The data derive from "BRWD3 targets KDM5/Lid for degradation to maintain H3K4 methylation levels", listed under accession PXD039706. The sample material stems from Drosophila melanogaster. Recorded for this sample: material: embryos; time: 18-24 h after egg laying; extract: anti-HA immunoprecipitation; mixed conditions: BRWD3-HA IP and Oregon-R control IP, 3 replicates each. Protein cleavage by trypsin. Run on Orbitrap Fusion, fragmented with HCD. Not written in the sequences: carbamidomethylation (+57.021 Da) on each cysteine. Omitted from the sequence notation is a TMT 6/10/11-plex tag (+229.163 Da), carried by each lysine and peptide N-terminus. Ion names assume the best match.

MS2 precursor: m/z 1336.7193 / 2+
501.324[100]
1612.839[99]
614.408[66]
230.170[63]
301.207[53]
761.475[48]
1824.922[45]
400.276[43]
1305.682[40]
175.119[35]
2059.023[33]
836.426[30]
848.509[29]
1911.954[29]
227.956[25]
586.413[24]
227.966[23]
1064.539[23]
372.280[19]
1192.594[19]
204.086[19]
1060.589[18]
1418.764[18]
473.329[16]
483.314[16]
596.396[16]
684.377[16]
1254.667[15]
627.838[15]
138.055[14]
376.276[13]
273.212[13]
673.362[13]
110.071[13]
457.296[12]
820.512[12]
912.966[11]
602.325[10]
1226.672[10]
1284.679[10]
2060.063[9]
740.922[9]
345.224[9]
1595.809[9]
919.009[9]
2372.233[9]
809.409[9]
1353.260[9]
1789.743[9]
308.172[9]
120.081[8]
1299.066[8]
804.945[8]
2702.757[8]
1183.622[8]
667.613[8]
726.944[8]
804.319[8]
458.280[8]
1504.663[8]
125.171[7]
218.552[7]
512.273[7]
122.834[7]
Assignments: 175.12: y1; 345.22: y3; 602.33: y5; 673.36: y6; 836.43: y7; 1064.54: y9; 1192.59: y10; 1305.68: y11; 1418.76: y12; 1612.84: y14; 1824.92: y16; 912.97: y16++; 1911.95: y17; 2059.02: y18; 2372.23: y21; 301.21: b1; 400.28: b2; 501.32: b3; 614.41: b4; 761.48: b5; 848.51: b6; 1060.59: b8; 1254.67: b10; 684.38: b11++; 740.92: b12++; 804.95: b13++; 919.01: b15++; 1595.81: y14-NH3; 483.31: b3-H2O; 596.40: b4-H2O; 273.21: a1; 372.28: a2; 473.33: a3; 586.41: a4; 820.51: a6; 1226.67: a10; 308.17: int. GHL; 110.07: Imm-H; 120.08: Imm-F; 230.17: whole tag
Leading candidate: AVTIFSPDGHLLQVEYAQEAVR
Confidence: firm, 99%
Precursor error: +2.5 ppm | Intensity explained: 80% | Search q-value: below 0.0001 | Taxon: Drosophila melanogaster | Neutral mass: 2671.424 Da | Order not fixed by the main ion series: P7-D8, G9-H10, V14-E15, Q18-E19, A20-V21